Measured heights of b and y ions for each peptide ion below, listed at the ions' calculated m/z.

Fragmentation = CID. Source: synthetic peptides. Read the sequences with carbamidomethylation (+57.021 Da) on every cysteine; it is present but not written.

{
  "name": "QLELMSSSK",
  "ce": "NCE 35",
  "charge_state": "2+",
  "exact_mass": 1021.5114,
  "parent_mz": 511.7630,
  "m_z": [147.113, 234.145, 242.150, 321.177, 371.193, 391.192, 408.209, 484.277, 539.249, 615.317, 652.333, 702.349, 781.376, 789.381, 876.413, 894.460],
  "rel": [1, 2, 8, 13, 3, 7, 100, 4, 70, 2, 25, 1, 24, 1, 1, 2],
  "ion": ["y1", "y2", "b2", "y3", "b3", "y7++", "y4", "b4", "y5", "b5", "y6", "b6", "y7", "b7", "b8", "y8"]
}

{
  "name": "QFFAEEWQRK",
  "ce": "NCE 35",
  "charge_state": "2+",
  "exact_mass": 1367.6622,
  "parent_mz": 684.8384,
  "m_z": [276.134, 303.214, 373.701, 423.203, 431.272, 438.222, 473.741, 494.240, 547.275, 611.786, 617.352, 620.809, 623.282, 746.394, 752.325, 875.437, 938.404, 946.474, 1066.463, 1093.542, 1222.564, 1240.611],
  "rel": [15, 25, 3, 28, 27, 8, 18, 5, 84, 100, 92, 30, 17, 95, 14, 71, 6, 75, 5, 93, 13, 14],
  "ion": ["b2", "y2", "y5++", "b3", "y3", "y6++", "y7++", "b4", "y8++", "b9++", "y4", "y9++", "b5", "y5", "b6", "y6", "b7", "y7", "b8", "y8", "b9", "y9"]
}

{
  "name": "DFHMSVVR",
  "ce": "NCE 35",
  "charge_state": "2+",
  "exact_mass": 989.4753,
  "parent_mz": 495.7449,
  "m_z": [175.119, 263.103, 266.105, 274.187, 296.168, 359.155, 364.697, 373.256, 400.162, 438.231, 460.288, 531.202, 591.328, 618.234, 717.302, 728.387, 816.371, 875.456],
  "rel": [3, 1, 1, 2, 1, 1, 100, 4, 24, 48, 27, 6, 50, 2, 1, 12, 4, 1],
  "ion": ["y1", "b2", "b4++", "y2", "y5++", "b6++", "y6++", "y3", "b3", "y7++", "y4", "b4", "y5", "b5", "b6", "y6", "b7", "y7"]
}